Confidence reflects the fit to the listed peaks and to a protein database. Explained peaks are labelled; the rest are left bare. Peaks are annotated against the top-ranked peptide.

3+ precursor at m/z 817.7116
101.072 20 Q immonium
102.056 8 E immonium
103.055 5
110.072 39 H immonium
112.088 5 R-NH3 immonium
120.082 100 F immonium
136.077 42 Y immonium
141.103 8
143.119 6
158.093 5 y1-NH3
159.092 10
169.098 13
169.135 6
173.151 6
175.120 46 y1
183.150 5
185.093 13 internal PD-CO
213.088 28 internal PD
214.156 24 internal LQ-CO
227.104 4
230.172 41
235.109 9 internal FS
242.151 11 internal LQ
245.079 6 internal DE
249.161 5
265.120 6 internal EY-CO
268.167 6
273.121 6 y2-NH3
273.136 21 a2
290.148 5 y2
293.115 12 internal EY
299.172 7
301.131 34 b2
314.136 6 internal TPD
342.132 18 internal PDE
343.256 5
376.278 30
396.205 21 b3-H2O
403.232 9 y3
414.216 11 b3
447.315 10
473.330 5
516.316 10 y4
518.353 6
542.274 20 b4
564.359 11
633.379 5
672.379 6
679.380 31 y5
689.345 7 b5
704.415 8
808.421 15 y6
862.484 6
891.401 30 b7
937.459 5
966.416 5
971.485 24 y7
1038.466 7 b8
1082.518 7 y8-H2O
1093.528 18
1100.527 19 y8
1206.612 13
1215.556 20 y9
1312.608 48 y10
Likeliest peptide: HYLQFSDFTPDEYEYLLDR
Confidence: confident, 99%
Modified residues: none
Precursor error: +2.6 ppm
Explained intensity: 75%
Bonds covered: 16 of 18
Organism: Cupriavidus necator
Order taken from the database: H1-Y2, S6-D7

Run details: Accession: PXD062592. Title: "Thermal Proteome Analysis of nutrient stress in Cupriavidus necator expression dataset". The sample was sourced from Cupriavidus necator H16. Peptides were generated by digestion with trypsin. Data were collected on Q Exactive. Processing: isotope clusters collapsed and converted to charge 1; other peaks left as measured.